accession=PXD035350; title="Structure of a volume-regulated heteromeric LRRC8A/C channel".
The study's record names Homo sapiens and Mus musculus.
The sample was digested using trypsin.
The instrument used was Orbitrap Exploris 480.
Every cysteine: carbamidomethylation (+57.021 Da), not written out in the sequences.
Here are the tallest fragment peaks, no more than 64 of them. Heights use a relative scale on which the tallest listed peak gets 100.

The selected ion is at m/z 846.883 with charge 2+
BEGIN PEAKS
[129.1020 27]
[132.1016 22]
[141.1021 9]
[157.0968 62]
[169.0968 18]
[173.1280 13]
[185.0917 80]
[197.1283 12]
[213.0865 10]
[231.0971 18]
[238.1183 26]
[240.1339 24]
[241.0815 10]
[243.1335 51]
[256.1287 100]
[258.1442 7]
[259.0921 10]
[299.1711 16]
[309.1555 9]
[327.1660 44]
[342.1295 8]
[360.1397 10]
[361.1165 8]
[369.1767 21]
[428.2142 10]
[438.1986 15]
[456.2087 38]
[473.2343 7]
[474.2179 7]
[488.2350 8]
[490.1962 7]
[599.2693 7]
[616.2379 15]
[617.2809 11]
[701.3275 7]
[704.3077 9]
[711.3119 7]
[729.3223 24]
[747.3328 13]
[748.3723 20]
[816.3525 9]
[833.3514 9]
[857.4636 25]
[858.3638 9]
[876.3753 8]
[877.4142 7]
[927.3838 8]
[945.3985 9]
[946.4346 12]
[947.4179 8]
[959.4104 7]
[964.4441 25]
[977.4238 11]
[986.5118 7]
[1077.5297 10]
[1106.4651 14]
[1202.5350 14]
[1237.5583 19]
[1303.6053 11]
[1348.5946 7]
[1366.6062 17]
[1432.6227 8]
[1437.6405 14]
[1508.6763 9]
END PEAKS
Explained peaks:
132.1016 → y1 +L
748.3723 → y6
877.4142 → y7 +E
964.4441 → y8 +S
1077.5297 → y9 +L
1237.5583 → y10 +C
1366.6062 → y11 +E
1437.6405 → y12 +A
1508.6763 → y13 +A
185.0917 → b2 +SP
256.1287 → b3 +A
327.1660 → b4 +A
456.2087 → b5 +E
616.2379 → b6 +C
729.3223 → b7 +L
816.3525 → b8 +S
945.3985 → b9 +E
1202.5350 → b11 +KE
1432.6227 → b13 +TE
243.1335 → y2-H2O
946.4346 → y8-H2O
947.4179 → y8-NH3
474.2179 → y8-NH3^2
1348.5946 → y11-H2O
238.1183 → b3-H2O
309.1555 → b4-H2O
438.1986 → b5-H2O
711.3119 → b7-H2O
927.3838 → b9-H2O
157.0968 → a2
299.1711 → a4
428.2142 → a5
701.3275 → a7
141.1021 → internal PA-CO
169.0968 → internal PA
213.0865 → internal ET-H2O
231.0971 → internal ET
240.1339 → internal PAA
241.0815 → internal EE-H2O
258.1442 → internal EK
259.0921 → internal EE
342.1295 → internal ETE-H2O
360.1397 → internal ETE
361.1165 → internal AEC
369.1767 → internal PAAE
488.2350 → internal EKET
490.1962 → internal ECLS
Likeliest peptide: SPAAECLSEKETEEL
Estimated probability: 99%
PTMs: only the fixed ones; Chemical formula: C69H113N17O30S; Intensity explained: 82%; Backbone bonds with an ion: 11 of 14; Species: Homo sapiens; Precursor neutral mass: 1691.751 Da; Cleavage: one end was not made by the enzyme; Residues the ladder does not order: S1-P2, K10-E11, T12-E13